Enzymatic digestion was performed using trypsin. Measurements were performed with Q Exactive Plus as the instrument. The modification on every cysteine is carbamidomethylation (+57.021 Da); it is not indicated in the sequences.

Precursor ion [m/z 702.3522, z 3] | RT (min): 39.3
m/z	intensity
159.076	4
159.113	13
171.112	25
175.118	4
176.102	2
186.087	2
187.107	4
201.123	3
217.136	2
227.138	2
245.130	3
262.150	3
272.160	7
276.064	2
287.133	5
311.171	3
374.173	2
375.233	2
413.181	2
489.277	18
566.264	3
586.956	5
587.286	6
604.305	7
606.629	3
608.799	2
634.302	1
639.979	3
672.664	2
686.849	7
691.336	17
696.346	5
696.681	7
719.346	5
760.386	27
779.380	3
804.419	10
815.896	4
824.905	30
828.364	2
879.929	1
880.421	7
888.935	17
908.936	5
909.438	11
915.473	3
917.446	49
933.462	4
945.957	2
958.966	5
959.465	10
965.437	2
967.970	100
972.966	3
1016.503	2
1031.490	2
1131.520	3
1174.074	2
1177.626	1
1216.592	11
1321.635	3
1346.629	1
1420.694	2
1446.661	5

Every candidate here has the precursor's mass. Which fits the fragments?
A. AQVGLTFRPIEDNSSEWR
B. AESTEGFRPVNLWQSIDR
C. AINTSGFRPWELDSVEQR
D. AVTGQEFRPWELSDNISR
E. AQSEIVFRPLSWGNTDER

D, i.e. AVTGQEFRPWELSDNISR.

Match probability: 99%
Annotated peaks: 159.076 internal TG; 171.112 b2+; 175.118 y1+; 186.087 internal GQ; 201.123 internal VT; 262.150 y2+; 272.160 b3+; 287.133 internal TGQ; 311.171 b4-H2O+; 375.233 y3+; 413.181 internal PWE; 489.277 y4+; 604.305 y5+; 608.799 y10++; 686.849 y11++; 691.336 y6+; 696.346 prec-H2O+++; 696.681 prec-NH3+++; 760.386 y12++; 804.419 y7+; 815.896 y13-H2O++; 824.905 y13++; 879.929 y14-H2O++; 880.421 y14-NH3++; 888.935 y14++; 908.936 y15-NH3++; 909.438 y15-NH3++ iso1; 917.446 y15++; 933.462 y8+; 958.966 y16-H2O++; 959.465 y16-H2O++ iso1; 967.970 y16++; 1216.592 y10+